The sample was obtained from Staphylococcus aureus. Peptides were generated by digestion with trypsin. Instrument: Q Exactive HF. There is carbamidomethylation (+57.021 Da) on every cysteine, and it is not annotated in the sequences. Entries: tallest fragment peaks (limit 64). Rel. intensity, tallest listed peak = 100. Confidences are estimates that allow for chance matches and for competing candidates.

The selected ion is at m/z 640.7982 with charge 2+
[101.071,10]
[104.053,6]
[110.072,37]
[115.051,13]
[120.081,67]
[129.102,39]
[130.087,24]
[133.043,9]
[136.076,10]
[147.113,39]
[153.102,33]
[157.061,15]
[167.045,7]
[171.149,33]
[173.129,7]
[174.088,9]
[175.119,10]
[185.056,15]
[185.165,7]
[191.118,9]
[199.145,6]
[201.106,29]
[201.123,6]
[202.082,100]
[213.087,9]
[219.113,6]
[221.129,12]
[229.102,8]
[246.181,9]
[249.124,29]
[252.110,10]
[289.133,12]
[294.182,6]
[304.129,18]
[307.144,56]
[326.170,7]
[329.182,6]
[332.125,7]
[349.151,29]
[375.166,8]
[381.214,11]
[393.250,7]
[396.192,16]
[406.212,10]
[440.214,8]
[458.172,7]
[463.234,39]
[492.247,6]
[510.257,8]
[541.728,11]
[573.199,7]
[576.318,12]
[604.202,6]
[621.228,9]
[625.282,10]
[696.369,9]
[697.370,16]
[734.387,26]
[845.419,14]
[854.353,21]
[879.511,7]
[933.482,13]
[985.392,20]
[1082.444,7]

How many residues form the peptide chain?
A total of 11 residues.

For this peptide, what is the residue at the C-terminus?
Lysine, written K.

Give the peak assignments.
{"120.08": "imm. F", "147.11": "y1", "129.10": "y1-H2O", "171.15": "a2", "130.09": "y1-NH3", "854.35": "y7", "985.39": "y8", "381.21": "y3", "541.73": "y9++", "625.28": "y5", "510.26": "y4", "1082.44": "y9", "573.20": "internal-PMNDD", "458.17": "internal-PMND", "199.15": "b2", "294.18": "y2", "104.05": "imm. M", "492.25": "y4-H2O"}

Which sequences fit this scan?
{"VVPMNDDESFK": "99%"}

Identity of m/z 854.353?
Ion: y7. m/z: 854.353. Corresponds to the last 7 residues (NDDESFK), charge 1+.